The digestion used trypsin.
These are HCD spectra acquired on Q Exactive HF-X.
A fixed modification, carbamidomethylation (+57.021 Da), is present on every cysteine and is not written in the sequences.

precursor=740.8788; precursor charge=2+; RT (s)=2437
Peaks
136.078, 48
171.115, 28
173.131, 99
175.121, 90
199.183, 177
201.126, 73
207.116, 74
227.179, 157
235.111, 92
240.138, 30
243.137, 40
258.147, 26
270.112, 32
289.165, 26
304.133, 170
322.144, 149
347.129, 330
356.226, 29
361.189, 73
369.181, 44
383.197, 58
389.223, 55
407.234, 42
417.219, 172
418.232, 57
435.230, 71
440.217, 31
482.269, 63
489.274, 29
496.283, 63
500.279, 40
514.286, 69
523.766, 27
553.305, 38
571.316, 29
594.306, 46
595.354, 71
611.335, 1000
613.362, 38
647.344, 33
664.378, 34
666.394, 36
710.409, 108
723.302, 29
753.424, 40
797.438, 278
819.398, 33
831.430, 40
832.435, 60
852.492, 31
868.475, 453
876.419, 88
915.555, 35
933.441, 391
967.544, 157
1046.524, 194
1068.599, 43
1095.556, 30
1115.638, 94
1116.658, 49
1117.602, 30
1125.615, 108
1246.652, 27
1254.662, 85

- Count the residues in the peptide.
  Length: 16 residues.

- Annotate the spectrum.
  418.232 [y(4)], 489.274 [y(5) +A], 647.344 [y(7) +SA], 819.398 [y(9) +GD], 876.419 [y(10) +G], 933.441 [y(11) +G], 1046.524 [y(12) +I], 523.766 [y(12)++], 1246.652 [y(14) +SI], 235.111 [b(2) +AY], 322.144 [b(3) +S], 435.230 [b(4) +I], 258.147 [y(2)-H2O], 304.133 [b(3)-H2O], 417.219 [b(4)-H2O], 207.116 [a(2)], 407.234 [a(4)], 136.078 [immonium Y]

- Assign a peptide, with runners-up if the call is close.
  AYSIIGGGDSAAAAEK (prob. 99%)

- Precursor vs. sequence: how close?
  A theoretical m/z of 740.8675 puts the error at +15.2 ppm.

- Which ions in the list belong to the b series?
  b2, b3 and b4.

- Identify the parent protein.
  Phosphoglycerate kinase (pgk, A0A1D2KJJ8, Brochothrix thermosphacta), residues 343 to 358.